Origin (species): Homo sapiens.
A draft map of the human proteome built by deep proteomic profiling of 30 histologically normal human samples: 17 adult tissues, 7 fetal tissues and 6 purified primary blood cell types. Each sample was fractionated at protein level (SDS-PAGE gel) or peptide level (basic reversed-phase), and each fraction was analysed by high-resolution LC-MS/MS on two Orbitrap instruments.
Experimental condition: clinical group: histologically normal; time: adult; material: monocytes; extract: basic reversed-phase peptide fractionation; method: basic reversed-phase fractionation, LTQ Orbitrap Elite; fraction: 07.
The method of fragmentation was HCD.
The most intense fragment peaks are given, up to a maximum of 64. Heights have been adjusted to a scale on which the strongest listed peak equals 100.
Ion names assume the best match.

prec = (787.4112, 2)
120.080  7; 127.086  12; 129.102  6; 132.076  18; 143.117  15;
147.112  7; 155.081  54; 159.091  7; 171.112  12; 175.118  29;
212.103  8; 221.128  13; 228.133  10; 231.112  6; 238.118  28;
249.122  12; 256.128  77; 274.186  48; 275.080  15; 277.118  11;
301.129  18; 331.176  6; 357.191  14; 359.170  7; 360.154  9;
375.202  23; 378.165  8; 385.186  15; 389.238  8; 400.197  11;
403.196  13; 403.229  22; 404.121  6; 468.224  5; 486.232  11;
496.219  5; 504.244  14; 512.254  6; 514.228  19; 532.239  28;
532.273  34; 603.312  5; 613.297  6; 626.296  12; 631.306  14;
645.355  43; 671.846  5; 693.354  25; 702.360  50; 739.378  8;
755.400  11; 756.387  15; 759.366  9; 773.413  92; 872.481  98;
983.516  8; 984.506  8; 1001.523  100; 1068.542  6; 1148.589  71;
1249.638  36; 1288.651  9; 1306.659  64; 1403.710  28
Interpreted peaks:
175.118	y1
274.186	y2
403.229	y3
532.273	y4
645.355	y5
773.413	y6
872.481	y7
1001.523	y8
1148.589	y9
1249.638	y10
1306.659	y11
1403.710	y12
702.360	y12++
171.112	b2
755.400	y6-H2O
756.387	y6-NH3
983.516	y8-H2O
1288.651	y11-H2O
693.354	y12-H2O++
143.117	a2
127.086	int(PG-CO)
155.081	int(PG)
221.128	int(TF-CO)
228.133	int(VQ)
231.112	int(TF-H2O)
238.118	int(PGT-H2O)
249.122	int(TF)
256.128	int(PGT)
277.118	int(FE)
360.154	int(TFE-H2O)
378.165	int(TFE)
403.196	int(PGTF)
504.244	int(FEVQ)
532.239	int(PGTFE)
631.306	int(PGTFEV)
120.080	F immonium
Suggested sequence: VAPGTFEVQIEEVR [90%]
Calculated mass: 1572.8148 Da
Cleavages seen: 12 of 13
Protein match: Interleukin enhancer-binding factor 2 (ILF2, Q12905)
Protein positions: 90-103
Taxon: Homo sapiens
Order not fixed by the main ion series: V1-A2